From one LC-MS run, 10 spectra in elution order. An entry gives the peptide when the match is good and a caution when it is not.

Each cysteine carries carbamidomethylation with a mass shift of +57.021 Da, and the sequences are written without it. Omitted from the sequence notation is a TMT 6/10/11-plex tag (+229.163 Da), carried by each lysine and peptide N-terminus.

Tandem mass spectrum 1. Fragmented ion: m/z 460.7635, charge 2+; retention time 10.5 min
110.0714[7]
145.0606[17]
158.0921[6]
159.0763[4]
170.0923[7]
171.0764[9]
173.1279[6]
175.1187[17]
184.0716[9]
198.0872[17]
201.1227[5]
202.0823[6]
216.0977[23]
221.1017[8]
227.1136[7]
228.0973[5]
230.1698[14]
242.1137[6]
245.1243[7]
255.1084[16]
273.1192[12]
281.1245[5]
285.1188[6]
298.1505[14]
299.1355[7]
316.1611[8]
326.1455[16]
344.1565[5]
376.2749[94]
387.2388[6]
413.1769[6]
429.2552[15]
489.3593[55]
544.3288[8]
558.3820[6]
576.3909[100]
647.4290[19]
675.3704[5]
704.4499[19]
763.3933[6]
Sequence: TAAAMAR - 90%
Share of listed intensity explained: 8% | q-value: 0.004
Annotation:
  175.1187 y_1
  230.1698 cleaved tag
  544.3288 b_4
  158.0921 y_1-NH3
  675.3704 b_5

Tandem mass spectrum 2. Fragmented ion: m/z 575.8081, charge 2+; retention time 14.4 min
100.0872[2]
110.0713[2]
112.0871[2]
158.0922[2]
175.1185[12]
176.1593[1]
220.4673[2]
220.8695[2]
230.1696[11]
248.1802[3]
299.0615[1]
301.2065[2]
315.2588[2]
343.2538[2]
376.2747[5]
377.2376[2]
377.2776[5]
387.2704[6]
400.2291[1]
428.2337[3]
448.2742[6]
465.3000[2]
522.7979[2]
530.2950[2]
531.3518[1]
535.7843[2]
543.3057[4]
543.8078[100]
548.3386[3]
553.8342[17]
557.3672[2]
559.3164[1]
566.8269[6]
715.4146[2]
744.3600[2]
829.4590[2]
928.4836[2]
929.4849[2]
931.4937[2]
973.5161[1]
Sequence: LTEAAGGM[Oxidation]R - 90%
Share of listed intensity explained: 60% | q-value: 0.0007
Annotation:
  543.8078 parent-CH4SO²⁺
  175.1185 y_1
  230.1696 cleaved tag
  343.2538 b_1
  744.3600 y_8-CH4SO
  158.0922 y_1-NH3
  315.2588 a_1
  829.4590 b_7
  715.4146 b_5
  112.0871 Imm-R-NH3

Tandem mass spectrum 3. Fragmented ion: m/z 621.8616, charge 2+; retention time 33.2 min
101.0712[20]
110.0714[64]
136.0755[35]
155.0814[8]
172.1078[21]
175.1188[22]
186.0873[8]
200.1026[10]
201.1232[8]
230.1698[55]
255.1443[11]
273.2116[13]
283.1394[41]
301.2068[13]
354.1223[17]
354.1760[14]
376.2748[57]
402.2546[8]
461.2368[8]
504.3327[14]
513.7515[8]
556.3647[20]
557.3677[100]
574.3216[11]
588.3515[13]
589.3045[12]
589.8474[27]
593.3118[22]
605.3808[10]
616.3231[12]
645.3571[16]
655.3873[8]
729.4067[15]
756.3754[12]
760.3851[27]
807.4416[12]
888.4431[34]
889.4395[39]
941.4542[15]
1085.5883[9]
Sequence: ATWPLAAQR - 90%
Share of listed intensity explained: 16% | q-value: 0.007
Annotation:
  230.1698 cleaved tag
  175.1188 y_1
  101.0712 Imm-Q
  301.2068 b_1
  273.2116 a_1
  655.3873 y_6
  402.2546 b_2

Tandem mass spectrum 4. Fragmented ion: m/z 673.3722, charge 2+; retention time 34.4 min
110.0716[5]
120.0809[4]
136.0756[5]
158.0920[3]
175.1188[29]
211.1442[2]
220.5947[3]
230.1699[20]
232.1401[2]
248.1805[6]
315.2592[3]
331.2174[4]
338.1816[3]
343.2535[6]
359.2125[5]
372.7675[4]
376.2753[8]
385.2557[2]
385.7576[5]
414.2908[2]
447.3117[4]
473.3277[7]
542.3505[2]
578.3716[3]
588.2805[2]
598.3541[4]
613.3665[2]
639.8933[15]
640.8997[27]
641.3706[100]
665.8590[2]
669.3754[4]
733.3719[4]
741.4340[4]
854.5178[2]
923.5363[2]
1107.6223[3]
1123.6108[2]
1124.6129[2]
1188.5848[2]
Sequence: EM[Oxidation]GAVPLLDR - 90%
Share of listed intensity explained: 56% | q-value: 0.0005
Annotation:
  641.3706 parent-CH4SO²⁺
  175.1188 y_1
  230.1699 cleaved tag
  359.2125 b_1
  331.2174 a_1
  733.3719 b_5
  669.3754 b_5-CH4SO
  158.0920 y_1-NH3
  1107.6223 b_9-CH4SO
  613.3665 y_5
  923.5363 y_9-CH4SO

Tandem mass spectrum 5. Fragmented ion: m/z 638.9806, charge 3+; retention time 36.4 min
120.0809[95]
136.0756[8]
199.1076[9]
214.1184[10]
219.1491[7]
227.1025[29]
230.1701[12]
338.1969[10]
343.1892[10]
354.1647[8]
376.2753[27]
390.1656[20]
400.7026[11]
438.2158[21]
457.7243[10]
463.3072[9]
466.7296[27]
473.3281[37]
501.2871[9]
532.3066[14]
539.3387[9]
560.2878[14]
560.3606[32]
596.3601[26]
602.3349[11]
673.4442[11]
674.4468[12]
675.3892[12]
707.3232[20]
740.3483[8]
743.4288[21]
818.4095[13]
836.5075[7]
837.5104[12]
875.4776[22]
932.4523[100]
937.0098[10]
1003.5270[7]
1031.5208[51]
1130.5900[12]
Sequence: GGTDM[Oxidation]FADPSFQLGAR - 60%
Annotation:
  120.0809 Imm-F
  875.4776 y_8
  707.3232 b_5
  560.2878 b_4
  230.1701 cleaved tag

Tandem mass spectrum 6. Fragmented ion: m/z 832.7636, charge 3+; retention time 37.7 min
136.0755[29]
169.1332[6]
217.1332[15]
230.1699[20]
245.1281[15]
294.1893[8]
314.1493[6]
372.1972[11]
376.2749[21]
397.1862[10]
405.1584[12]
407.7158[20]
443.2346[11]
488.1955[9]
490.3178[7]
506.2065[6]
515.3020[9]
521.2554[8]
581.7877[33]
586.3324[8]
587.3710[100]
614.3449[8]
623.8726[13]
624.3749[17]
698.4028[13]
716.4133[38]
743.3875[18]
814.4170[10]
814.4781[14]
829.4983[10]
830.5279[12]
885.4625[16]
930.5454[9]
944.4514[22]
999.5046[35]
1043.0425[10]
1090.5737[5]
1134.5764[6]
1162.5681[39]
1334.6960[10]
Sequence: AQNAEAANYPFCTIEPNK - 90%
Share of listed intensity explained: 67% | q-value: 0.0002
Annotation:
  587.3710 y_3
  1162.5681 b_9
  716.4133 y_4
  999.5046 b_8
  136.0755 Imm-Y
  376.2749 y_1
  230.1699 cleaved tag
  743.3875 b_5
  885.4625 b_7
  245.1281 internal PF
  217.1332 internal PF-CO
  698.4028 y_4-H2O
  405.1584 internal PFC
  1334.6960 y_9
  829.4983 y_5
  814.4170 b_6
  930.5454 y_6
  294.1893 y_3²⁺
  614.3449 b_4
  490.3178 y_2
  1134.5764 a_9
  506.2065 internal PFCT
  1090.5737 y_7

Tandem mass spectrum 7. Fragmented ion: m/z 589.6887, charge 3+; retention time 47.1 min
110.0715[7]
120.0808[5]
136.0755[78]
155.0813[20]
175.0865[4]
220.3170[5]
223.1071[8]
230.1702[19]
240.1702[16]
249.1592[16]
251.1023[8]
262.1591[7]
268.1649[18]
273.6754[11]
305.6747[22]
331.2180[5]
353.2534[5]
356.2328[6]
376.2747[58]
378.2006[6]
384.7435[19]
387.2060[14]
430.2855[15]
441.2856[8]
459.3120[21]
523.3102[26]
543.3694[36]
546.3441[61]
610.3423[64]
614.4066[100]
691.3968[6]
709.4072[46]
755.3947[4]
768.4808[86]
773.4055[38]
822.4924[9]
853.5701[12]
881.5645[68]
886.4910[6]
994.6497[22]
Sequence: TVLAPGLLYSM[Oxidation]K - 99%
Share of listed intensity explained: 90% | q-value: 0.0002
Annotation:
  614.4066 b_4
  768.4808 b_6
  136.0755 Imm-Y
  881.5645 b_7
  610.3423 y_3
  546.3441 y_3-CH4SO
  376.2747 y_1
  709.4072 y_4-CH4SO
  773.4055 y_4
  543.3694 b_3
  523.3102 y_2
  305.6747 y_3²⁺
  994.6497 b_8
  459.3120 y_2-CH4SO
  155.0813 internal PG
  230.1702 cleaved tag
  268.1649 internal PGL
  430.2855 b_2
  387.2060 y_4²⁺
  853.5701 a_7
  273.6754 y_3-CH4SO²⁺
  822.4924 y_5-CH4SO
  251.1023 internal YS
  223.1071 internal YS-CO
  262.1591 y_2²⁺
  886.4910 y_5
  378.2006 y_4-H2O²⁺
  331.2180 b_1
  755.3947 y_4-H2O

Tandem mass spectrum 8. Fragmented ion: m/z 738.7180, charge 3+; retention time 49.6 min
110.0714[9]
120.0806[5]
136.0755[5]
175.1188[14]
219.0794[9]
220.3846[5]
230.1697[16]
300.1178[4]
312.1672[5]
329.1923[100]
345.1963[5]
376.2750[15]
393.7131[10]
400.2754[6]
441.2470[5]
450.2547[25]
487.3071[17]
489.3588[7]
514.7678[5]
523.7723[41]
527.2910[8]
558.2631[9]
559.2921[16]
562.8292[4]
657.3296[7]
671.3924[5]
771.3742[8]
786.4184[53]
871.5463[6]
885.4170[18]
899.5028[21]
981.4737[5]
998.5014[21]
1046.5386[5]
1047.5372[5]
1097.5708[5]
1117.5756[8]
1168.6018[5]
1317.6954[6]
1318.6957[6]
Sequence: GISPSDIM[Oxidation]AVLNNVNDPGR - 99%
Share of listed intensity explained: 66% | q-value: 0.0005
Annotation:
  329.1923 y_3
  786.4184 b_6
  899.5028 b_7
  998.5014 y_9
  885.4170 y_8
  487.3071 b_3
  230.1697 cleaved tag
  175.1188 y_1
  558.2631 y_5
  219.0794 internal M[Oxidation]A
  771.3742 y_7
  1117.5756 b_9
  657.3296 y_6
  400.2754 b_2
  1097.5708 y_10
  441.2470 internal VLNN
  1047.5372 b_8 iso1
  312.1672 y_3-NH3
  671.3924 b_5
  1046.5386 b_8
  1168.6018 y_11
  981.4737 y_9-NH3
  300.1178 internal PSD

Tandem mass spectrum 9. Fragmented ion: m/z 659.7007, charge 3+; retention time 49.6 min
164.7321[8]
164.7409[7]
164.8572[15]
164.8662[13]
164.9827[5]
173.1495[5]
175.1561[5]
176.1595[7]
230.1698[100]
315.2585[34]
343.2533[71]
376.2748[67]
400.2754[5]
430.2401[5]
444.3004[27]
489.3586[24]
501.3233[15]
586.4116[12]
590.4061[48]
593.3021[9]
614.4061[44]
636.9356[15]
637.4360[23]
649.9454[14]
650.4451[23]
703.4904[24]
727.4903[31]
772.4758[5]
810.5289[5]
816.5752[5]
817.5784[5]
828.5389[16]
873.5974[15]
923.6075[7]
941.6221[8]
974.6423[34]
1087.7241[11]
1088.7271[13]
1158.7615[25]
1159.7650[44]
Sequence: ISSLAAAEGELLYSPAR - 90%
Share of listed intensity explained: 26% | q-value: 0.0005
Annotation:
  230.1698 cleaved tag
  343.2533 b_1
  315.2585 a_1
  593.3021 y_5
  772.4758 b_6
  430.2401 y_4
Likely also present: LTGLITIK [z=2] - y_1 376.2748, b_2 444.3004, y_2 489.3586, b_3 501.3233, y_3 590.4061, b_4 614.4061, y_4 703.4904, b_5 727.4903, y_5 816.5752, b_6 828.5389, y_6 873.5974, b_7 941.6221, y_7 974.6423

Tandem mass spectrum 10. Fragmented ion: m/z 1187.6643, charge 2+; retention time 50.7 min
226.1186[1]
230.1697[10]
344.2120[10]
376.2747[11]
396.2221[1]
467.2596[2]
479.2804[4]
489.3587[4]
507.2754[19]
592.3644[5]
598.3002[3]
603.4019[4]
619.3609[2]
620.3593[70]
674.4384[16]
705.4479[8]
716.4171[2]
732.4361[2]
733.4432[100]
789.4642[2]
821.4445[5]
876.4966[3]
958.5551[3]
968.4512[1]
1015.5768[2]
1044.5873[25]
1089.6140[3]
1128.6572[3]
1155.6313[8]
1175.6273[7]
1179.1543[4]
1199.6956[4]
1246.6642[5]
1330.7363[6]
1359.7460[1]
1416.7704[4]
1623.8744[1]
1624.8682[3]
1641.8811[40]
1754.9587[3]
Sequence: NYLIPQGLAMPASDANLK - 99%
Share of listed intensity explained: 96% | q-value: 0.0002
Annotation:
  733.4432 b_4
  620.3593 b_3
  1641.8811 y_14
  1044.5873 y_8
  507.2754 b_2
  674.4384 y_4
  376.2747 y_1
  344.2120 b_1
  230.1697 cleaved tag
  705.4479 a_4
  1175.6273 y_9
  1330.7363 b_10
  1246.6642 y_10
  592.3644 a_3
  821.4445 y_14²⁺
  1416.7704 y_12
  1199.6956 b_9
  479.2804 a_2
  1179.1543 parent-NH3²⁺
  489.3587 y_2
  603.4019 y_3
  958.5551 b_6
  598.3002 internal PQGLAM
  1128.6572 b_8
  876.4966 y_6
  1624.8682 y_14-H2O iso1
  1754.9587 y_15
  1015.5768 b_7
  789.4642 y_5
  716.4171 b_4-NH3
  467.2596 internal PQGLA
  1623.8744 y_14-H2O
  1359.7460 y_11
  226.1186 internal PQ
  396.2221 internal IPQG

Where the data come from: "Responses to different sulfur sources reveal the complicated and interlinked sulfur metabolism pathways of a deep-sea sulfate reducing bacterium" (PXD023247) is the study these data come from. The sample derives from Oceanidesulfovibrio marinus. Recorded for this sample: run type: fraction series; strain: CS1; material: cells. Proteolysis: trypsin. MS/MS on Q Exactive Plus, fragmentation by HCD.